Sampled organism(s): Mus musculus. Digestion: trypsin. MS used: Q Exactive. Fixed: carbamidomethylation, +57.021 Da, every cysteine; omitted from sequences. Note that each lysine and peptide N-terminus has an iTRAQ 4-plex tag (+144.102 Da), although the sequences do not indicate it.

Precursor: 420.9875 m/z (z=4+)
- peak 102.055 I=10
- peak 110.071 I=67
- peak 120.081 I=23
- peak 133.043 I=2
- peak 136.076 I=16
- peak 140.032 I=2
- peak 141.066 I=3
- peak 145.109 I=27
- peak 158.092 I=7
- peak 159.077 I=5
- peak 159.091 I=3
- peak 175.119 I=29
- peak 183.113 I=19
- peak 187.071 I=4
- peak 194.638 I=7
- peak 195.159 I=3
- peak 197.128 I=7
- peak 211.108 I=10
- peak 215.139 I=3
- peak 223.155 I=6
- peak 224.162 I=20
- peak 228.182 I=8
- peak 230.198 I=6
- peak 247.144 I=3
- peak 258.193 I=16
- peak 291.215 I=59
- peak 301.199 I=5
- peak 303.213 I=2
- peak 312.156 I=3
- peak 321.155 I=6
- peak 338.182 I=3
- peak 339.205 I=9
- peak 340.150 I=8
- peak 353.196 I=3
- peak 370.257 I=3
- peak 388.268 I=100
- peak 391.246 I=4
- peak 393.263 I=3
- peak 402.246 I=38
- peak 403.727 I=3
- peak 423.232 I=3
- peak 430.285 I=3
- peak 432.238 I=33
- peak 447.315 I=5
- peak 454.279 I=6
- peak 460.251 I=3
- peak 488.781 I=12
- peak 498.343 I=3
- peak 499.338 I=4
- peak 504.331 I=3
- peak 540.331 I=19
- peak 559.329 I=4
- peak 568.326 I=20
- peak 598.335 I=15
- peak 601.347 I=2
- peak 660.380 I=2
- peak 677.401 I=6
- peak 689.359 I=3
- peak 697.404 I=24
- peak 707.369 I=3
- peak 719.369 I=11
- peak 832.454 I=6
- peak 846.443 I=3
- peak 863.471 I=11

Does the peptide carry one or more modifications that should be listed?
No, none to report.

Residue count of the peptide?
Number of residues: 11.

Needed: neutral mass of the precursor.
A neutral mass of 1679.921 Da follows from (m/z − 1.00728) × 4.

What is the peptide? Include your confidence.
LYFHIGETEKR
Probability correct: 0.99
Other contenders: -

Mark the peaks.
| m/z | ion |
|---|---|
| 102.055 | E immonium |
| 110.071 | H immonium |
| 120.081 | F immonium |
| 136.076 | Y immonium |
| 145.109 | intact tag |
| 158.092 | y1-17 |
| 159.077 | int(GE-28) |
| 175.119 | y1 |
| 187.071 | int(GE) |
| 224.162 | y2(2+) |
| 230.198 | a1 |
| 258.193 | b1 |
| 339.205 | y4(2+) |
| 353.196 | b4(2+) |
| 393.263 | a2 |
| 402.246 | int(EK) |
| 403.727 | y5(2+) |
| 423.232 | y6-18(2+) |
| 430.285 | y2-17 |
| 432.238 | y6(2+) |
| 447.315 | y2 |
| 488.781 | y7(2+) |
| 540.331 | a3 |
| 559.329 | y3-17 |
| 568.326 | b3 |
| 660.380 | y4-17 |
| 677.401 | y4 |
| 846.443 | y6-17 |
| 863.471 | y6 |